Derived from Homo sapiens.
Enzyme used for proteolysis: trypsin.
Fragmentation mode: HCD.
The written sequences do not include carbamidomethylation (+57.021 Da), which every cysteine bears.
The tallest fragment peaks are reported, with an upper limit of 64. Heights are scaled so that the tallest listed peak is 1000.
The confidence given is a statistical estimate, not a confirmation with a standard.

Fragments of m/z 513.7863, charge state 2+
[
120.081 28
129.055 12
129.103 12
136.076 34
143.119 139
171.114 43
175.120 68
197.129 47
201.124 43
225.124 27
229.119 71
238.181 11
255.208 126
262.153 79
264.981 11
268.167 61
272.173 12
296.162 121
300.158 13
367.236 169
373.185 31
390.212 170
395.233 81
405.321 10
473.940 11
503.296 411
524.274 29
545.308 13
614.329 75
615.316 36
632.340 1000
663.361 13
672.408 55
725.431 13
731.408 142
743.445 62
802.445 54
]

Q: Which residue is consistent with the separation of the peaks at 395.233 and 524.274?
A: The gap amounts to 129.041; the matching residue is glutamate (E) at residue mass 129.043.

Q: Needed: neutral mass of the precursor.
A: Result 1025.558 Da; calc: (m/z − 1.00728) × 2.

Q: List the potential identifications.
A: (pyro)-QLAVELQSR - 99%

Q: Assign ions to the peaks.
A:
internal-AV-CO 143.119
internal-AV 171.114
y1 175.120
a2 197.129
internal-VE-CO 201.124
b2 225.124
internal-VE 229.119
y2 262.153
a3 268.167
b3 296.162
internal-AVE 300.158
a4 367.236
y3-NH3 373.185
y3 390.212
b4 395.233
y4 503.296
b5 524.274
y5-H2O 614.329
y5-NH3 615.316
y5 632.340
y6 731.408
y7 802.445

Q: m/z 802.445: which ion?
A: m/z 802.445: y7, the last 7 residues (AVELQSR), charge 1+.

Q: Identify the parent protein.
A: Dachshund homolog 2 (DACH2, Q96NX9), residues 504 to 512.

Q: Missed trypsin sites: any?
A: Zero missed sites.

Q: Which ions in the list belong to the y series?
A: y1, y2, y3, y4, y5, y6 and y7.